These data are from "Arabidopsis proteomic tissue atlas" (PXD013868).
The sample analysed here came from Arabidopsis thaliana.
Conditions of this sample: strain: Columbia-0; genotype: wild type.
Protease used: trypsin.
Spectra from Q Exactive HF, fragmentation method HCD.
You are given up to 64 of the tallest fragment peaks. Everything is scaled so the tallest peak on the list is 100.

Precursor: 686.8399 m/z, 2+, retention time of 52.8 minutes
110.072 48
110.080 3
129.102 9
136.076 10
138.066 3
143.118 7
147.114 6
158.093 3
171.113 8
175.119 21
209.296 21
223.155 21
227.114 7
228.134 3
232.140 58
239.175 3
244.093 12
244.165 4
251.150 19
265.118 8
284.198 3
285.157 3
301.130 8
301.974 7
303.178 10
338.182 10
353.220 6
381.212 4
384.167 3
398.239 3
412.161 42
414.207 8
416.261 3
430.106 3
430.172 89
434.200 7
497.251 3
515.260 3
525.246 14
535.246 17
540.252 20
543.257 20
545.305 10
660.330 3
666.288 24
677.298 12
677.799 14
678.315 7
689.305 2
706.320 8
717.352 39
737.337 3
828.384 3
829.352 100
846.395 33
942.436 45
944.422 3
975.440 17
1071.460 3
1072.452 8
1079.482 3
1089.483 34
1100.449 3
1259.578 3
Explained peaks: 175.119: y1 +R; 303.178: y2 +Q; 416.261: y3 +I; 545.305: y4 +E; 660.330: y5 +D; 717.352: y6 +G; 846.395: y7 +E; 975.440: y8 +E; 1089.483: y9 +N; 1259.578: y11 +GI; 171.113: b2 +LG; 284.198: b3 +I; 398.239: b4 +N; 828.384: b8; 158.093: y1-NH3; 1071.460: y9-H2O; 1072.452: y9-NH3; 381.212: b4-NH3; 143.118: a2; 285.157: internal-GIN
Proposed sequence: LGINEEGDEIQR
Match probability: 99%
Could also be: none in contention
Modifications: none
Theoretical neutral mass: 1371.6630 Da
Precursor mass error: +1.6 ppm
Bonds covered: 11 of 11
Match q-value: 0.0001
Precursor neutral mass: 1371.665 Da
Looks chimeric with: EYHIYMTSDGR [z=2] - 232.140: y2; 430.172: b3; 434.200: y4; 535.246: y5; 543.257: b4; 666.288: y6; 706.320: b5; 829.352: y7; 942.436: y8